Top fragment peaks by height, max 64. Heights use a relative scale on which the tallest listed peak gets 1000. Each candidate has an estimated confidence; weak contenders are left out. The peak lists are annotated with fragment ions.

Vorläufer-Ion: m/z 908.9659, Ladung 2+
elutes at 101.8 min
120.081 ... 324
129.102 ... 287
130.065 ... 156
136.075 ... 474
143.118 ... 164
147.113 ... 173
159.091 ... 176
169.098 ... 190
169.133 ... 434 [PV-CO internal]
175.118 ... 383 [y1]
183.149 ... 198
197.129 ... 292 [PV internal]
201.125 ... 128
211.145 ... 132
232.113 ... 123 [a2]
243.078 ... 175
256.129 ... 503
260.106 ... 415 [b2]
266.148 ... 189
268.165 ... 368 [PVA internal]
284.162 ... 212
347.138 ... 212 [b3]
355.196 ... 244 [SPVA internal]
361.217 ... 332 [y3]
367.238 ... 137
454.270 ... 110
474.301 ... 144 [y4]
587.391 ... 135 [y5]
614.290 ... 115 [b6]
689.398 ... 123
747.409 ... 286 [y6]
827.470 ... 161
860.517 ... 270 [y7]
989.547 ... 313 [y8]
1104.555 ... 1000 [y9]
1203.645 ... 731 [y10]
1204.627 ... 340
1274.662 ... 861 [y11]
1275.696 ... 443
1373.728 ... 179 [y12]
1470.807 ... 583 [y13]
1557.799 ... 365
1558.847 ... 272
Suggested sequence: VC[Carbamidomethyl]SPVAVDELC[Carbamidomethyl]LLSVR
Chance of being right: 99%
Modified residues: carbamidomethylation on C2 and carbamidomethylation on C11 | Chemical formula: C77H133N21O25S2 | Monoisotopic mass: 1815.9223 Da | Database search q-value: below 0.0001 | Protein match: Transmembrane glycoprotein NMB (Gpnmb, Q6P7C7) | Protein's organism: Rattus norvegicus

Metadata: This one is from Rattus norvegicus. Peptides were produced with trypsin as the protease. Recorded on Q Exactive.